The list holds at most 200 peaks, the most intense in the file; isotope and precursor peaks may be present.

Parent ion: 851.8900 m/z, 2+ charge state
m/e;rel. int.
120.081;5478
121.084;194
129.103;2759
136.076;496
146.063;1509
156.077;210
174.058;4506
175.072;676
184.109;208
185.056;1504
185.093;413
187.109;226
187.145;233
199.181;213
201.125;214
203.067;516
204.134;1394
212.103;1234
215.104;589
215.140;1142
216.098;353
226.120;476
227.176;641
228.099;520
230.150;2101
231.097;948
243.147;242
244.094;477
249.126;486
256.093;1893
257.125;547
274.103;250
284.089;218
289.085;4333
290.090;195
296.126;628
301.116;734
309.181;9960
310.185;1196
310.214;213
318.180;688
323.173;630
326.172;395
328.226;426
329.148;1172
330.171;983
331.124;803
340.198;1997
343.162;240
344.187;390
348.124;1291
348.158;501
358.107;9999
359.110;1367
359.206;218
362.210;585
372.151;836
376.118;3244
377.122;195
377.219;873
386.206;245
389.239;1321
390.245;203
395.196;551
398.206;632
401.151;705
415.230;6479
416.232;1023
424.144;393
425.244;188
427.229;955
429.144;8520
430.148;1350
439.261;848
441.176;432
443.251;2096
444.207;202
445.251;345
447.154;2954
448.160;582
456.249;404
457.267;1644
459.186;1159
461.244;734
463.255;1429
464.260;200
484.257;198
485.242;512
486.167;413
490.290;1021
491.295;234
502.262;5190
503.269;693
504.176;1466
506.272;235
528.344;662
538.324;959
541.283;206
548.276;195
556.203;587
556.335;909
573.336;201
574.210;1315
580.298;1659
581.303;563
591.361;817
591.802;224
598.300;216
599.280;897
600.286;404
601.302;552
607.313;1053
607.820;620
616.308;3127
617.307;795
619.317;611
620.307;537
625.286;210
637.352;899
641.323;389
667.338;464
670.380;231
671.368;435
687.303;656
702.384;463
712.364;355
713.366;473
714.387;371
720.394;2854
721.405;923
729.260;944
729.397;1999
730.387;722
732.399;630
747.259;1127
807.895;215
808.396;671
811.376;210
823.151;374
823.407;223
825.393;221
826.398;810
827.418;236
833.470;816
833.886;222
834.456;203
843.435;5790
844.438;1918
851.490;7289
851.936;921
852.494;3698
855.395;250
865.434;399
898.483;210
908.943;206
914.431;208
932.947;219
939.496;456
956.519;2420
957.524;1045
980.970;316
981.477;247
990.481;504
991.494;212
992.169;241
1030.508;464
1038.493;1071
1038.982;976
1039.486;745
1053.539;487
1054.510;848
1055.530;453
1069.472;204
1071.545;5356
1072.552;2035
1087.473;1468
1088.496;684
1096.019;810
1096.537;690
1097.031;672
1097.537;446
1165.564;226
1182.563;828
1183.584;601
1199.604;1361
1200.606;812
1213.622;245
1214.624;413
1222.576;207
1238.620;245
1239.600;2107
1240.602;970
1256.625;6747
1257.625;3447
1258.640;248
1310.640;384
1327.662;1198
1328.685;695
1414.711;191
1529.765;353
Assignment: (ac)-MDSAGQDINLNSPNKG
Match probability: 99%
Other candidates: -
Theoretical neutral mass: 1701.7628 Da
Precursor error: +1.5 ppm
Share of listed intensity explained: 54%
From protein: Tumor protein D54 (TPD52L2, O43399)
Stretches of unproven order: K15-G16
Matched peaks: 146.06: a1 | 174.06: b1 | 175.07: int DS-CO | 184.11: int PN-CO | 185.06: int DS-H2O | 185.09: int SP | 187.11: y2-NH3 | 203.07: int DS | 204.13: y2 | 212.10: int PN | 216.10: int SAG | 243.15: int NK | 244.09: int QD | 256.09: int DSA-H2O | 257.13: int AGQ | 274.10: int DSA | 289.09: b2 | 290.09: b2 isotope | 301.12: int GQD | 318.18: y3 | 331.12: int DSAG | 340.20: int PNK | 343.16: int DIN | 348.12: a3 | 358.11: b3-H2O | 359.11: b3-H2O isotope | 372.15: int AGQD | 376.12: b3 | 377.12: b3 isotope | 398.21: y4-NH3 | 415.23: y4 | 416.23: y4 isotope | 427.23: int SPNK | 429.14: b4-H2O | 430.15: b4-H2O isotope | 447.15: b4 | 448.16: b4 isotope | 456.25: int DINL | 484.26: y5-H2O | 486.17: b5-H2O | 502.26: y5 | 503.27: y5 isotope | 504.18: b5 | 598.30: y6-H2O | 599.28: y6-NH3 | 600.29: y6-NH3 isotope | 616.31: y6 | 617.31: y6 isotope | 620.31: y12-NH3++ | 712.36: y7-NH3 | 729.40: y7 | 747.26: b7 | 843.44: y8 | 844.44: y8 isotope | 939.50: y9-NH3 | 956.52: y9 | 957.52: y9 isotope | 1053.54: y10-H2O | 1054.51: y10-NH3 | 1069.47: b10-H2O | 1071.55: y10 | 1072.55: y10 isotope | 1087.47: b10 | 1199.60: y11 | 1200.61: y11 isotope | 1238.62: y12-H2O | 1239.60: y12-NH3 | 1240.60: y12-NH3 isotope | 1256.63: y12 | 1257.63: y12 isotope | 1310.64: y13-NH3 | 1327.66: y13

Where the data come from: Source organism: Homo sapiens. Experimental condition: material: glioblastoma cell line cells. The data were collected using HCD fragmentation.